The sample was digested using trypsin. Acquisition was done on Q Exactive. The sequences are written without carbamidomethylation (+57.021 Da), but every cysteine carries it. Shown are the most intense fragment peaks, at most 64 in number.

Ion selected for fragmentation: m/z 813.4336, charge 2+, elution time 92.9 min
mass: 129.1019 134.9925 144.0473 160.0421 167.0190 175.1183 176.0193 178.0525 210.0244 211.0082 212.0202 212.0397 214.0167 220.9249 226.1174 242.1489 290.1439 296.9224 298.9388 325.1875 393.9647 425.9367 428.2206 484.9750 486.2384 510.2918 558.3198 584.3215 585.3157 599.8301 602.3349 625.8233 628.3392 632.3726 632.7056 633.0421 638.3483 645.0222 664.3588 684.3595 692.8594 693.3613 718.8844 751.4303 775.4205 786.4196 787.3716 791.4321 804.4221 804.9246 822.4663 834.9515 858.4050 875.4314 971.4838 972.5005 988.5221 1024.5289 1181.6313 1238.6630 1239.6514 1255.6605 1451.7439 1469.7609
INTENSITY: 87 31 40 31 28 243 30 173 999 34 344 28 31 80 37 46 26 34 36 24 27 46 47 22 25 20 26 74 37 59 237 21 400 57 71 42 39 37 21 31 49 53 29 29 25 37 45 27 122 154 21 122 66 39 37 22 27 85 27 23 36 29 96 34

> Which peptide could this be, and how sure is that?
AGIEGPLLASDVGRDR
Reliability: 99%

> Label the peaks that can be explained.
y1 175.1183
b3 242.1489
y2 290.1439
internal DVGR 428.2206
y4-NH3 486.2384
y5-H2O 584.3215
y5-NH3 585.3157
y11++ 599.8301
y5 602.3349
y12++ 628.3392
b7 638.3483
y13++ 692.8594
y13++ 13C 693.3613
b8 751.4303
y7-NH3 787.3716
p-H2O++ 804.4221
p-NH3++ 804.9246
b9 822.4663
y8-NH3 858.4050
y8 875.4314
y9-NH3 971.4838
y9 988.5221
b11 1024.5289
y11-NH3 1181.6313
y12 1255.6605
b15 1451.7439

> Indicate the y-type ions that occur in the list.
y1, y2, y5, y8, y9, y11, y12 and y13.